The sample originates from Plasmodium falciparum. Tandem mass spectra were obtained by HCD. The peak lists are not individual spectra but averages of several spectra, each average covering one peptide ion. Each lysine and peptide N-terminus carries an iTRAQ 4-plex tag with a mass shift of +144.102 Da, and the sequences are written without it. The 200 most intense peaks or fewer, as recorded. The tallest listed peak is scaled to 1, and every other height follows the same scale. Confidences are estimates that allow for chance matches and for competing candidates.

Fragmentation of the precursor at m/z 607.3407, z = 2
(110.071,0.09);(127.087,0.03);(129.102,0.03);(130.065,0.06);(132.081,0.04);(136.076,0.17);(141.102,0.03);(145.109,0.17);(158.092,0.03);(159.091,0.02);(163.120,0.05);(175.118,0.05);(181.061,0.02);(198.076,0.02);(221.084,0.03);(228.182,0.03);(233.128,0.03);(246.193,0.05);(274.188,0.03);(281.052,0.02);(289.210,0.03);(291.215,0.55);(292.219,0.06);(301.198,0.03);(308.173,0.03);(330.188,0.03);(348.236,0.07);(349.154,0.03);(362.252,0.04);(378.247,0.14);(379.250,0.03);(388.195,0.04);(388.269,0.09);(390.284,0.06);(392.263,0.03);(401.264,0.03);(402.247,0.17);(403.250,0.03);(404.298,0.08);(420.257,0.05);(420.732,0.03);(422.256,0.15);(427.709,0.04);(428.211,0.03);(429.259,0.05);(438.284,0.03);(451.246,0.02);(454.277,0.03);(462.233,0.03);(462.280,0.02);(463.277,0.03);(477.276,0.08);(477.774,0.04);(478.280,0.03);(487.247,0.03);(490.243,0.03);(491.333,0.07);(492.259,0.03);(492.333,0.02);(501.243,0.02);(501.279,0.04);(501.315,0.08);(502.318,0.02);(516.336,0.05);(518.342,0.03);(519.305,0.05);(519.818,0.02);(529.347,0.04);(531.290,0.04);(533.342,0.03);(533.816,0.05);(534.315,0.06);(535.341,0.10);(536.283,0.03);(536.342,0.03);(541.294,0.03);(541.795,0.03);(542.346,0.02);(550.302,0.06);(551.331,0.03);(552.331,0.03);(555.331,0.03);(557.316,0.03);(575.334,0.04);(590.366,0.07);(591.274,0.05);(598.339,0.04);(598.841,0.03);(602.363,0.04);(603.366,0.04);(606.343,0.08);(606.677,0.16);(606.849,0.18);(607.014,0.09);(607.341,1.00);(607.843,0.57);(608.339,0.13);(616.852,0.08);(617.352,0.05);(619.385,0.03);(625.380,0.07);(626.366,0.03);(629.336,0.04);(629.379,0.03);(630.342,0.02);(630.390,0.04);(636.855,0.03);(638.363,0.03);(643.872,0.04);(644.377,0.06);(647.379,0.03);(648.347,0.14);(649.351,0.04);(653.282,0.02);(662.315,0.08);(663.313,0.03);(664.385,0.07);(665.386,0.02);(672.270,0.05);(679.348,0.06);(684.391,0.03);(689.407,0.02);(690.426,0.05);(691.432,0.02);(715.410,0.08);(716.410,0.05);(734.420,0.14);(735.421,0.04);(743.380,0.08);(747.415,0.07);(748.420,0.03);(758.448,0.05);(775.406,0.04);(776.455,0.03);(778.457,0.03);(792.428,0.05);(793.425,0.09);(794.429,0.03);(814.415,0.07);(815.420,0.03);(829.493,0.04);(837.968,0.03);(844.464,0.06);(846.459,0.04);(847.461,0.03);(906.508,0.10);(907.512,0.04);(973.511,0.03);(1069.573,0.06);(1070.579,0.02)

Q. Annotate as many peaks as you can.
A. 607.341 precursor 2+, 607.843 precursor 2+ 13C, 291.215 y1, 136.076 imm(Y), 145.109 intact tag, 422.256 y2, 608.339 precursor 2+ 13C2, 906.508 y6, 535.341 y3, 793.425 y5, 664.385 y4, 550.302 b3, 679.348 b4, 292.219 y1 13C, 792.428 b5, 775.406 y5-H2O, 907.512 y6 13C, 598.339 precursor-H2O 2+, 794.429 y5 13C, 308.173 b1, 598.841 precursor-H2O 2+ 13C, 536.342 y3 13C, 274.188 y1-NH3, 665.386 y4 13C

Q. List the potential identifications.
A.
#1 YIEELMK [confident, 99%]

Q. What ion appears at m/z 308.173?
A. The signal at m/z 308.173 corresponds to b1, namely the first residue (Y), charge 1+.

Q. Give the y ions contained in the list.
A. y1, y2, y3, y4, y5 and y6.